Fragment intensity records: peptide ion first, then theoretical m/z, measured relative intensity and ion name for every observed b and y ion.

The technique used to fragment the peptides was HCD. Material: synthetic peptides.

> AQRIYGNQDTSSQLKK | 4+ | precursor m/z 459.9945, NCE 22
147.113 10 y1
178.606 6 b3(2+)
200.103 13 b2
235.148 9 b4(2+)
275.208 6 y2
302.195 6 y5(2+)
316.679 13 b5(2+)
345.190 7 b6(2+)
345.521 11 y9(3+)
345.711 13 y6(2+)
356.204 17 b3
383.535 12 y10(3+)
388.292 8 y3
396.235 52 y7(2+)
402.212 19 b7(2+)
402.542 4 y11(3+)
453.748 100 y8(2+)
456.897 13 y12(3+)
466.241 20 b8(2+)
469.288 34 b4
494.591 2 y13(3+)
516.350 5 y4
517.777 37 y9(2+)
523.754 15 b9(2+)
546.625 78 y14(3+)
564.288 1 b15(3+)
574.278 4 b10(2+)
574.799 26 y10(2+)
589.311 67 y15(3+)
603.310 91 y11(2+)
632.352 15 b5
684.841 35 y12(2+)
689.373 16 b6
690.414 18 y6
741.383 2 y13(2+)
791.462 7 y7
803.416 12 b7
906.489 4 y8

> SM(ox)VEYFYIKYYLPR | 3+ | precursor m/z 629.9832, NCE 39
175.119 15 y1
235.075 60 b2
272.172 28 y2
334.143 9 b3
356.195 1 y5(2+)
385.256 17 y3
420.242 11 y6(2+)
463.186 3 b4
476.784 3 y7(2+)
548.319 46 y4
558.316 6 y8(2+)
626.249 1 b5
631.850 9 y9(2+)
711.382 100 y5
713.382 10 y10(2+)
777.903 7 y11(2+)
827.437 5 y12(2+)
839.477 82 y6
952.561 44 y7
1115.625 35 y8
1262.693 15 y9
1425.757 8 y10
1554.799 1 y11

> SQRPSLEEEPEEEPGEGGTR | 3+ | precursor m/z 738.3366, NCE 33
175.119 4 y1
216.098 6 b2
276.167 1 y2
333.188 2 y3
337.167 31 y7(2+)
372.199 13 b3
390.210 18 y4
399.709 5 b7(2+)
464.230 6 b8(2+)
519.252 4 y5
528.751 5 b9(2+)
556.284 4 b5
576.274 16 y6
577.278 7 b10(2+)
579.257 26 y11(2+)
641.799 2 b11(2+)
669.368 8 b6
673.326 100 y7
706.320 3 b12(2+)
770.842 1 b13(2+)
798.410 19 b7
802.369 18 y8
912.400 1 b16(2+)
927.453 23 b8
931.412 19 y9
999.456 10 y18(2+)
1056.496 53 b9
1060.454 9 y10
1157.507 22 y11
1282.591 4 b11
1286.550 1 y12
1411.634 2 b12
1540.676 5 b13

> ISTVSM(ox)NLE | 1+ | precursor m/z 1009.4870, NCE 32
148.060 6 y1
201.123 66 b2
261.145 27 y2
302.171 66 b3
401.239 42 b4
488.271 41 b5
522.223 84 y4
609.255 60 y5
635.307 34 b6
708.323 10 y6
749.350 100 b7
809.371 17 y7
862.434 54 b8

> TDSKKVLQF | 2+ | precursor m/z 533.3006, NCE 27
166.086 21 y1
217.082 42 b2
294.145 19 y2
304.114 6 b3
381.747 1 y6(2+)
386.732 4 b7(2+)
407.229 6 y3
425.263 100 y7(2+)
432.209 2 b4
450.761 35 b8(2+)
482.777 20 y8(2+)
560.304 6 b5
634.392 14 y5
659.372 17 b6
762.487 8 y6
772.456 30 b7
849.519 30 y7
900.515 11 b8
964.546 3 y8

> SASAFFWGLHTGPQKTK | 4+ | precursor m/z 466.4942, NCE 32
147.113 18 y1
159.076 63 b2
246.108 5 b3
248.160 20 y2
317.146 4 b4
376.255 9 y3
448.751 19 y8(2+)
464.214 4 b5
467.254 9 y12(3+)
505.293 7 y9(2+)
533.804 59 y10(2+)
601.367 8 y5
626.844 100 y11(2+)
658.388 18 y6
700.378 58 y12(2+)
759.436 27 y7
773.912 35 y13(2+)
809.430 8 y14(2+)
896.495 17 y8
1066.600 10 y10
1252.680 2 y11

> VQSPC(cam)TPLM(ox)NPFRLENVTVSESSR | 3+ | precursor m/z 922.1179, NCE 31
175.119 14 y1
228.134 100 b2
315.166 38 b3
349.183 16 y3
565.258 8 y5
664.326 10 y6
765.374 19 y7
810.921 19 y14(2+)
867.942 9 y15(2+)
883.434 19 b8
978.485 10 y9
1046.528 62 y18(2+)
1097.052 23 y19(2+)
1225.594 29 y21(2+)
1269.110 22 y22(2+)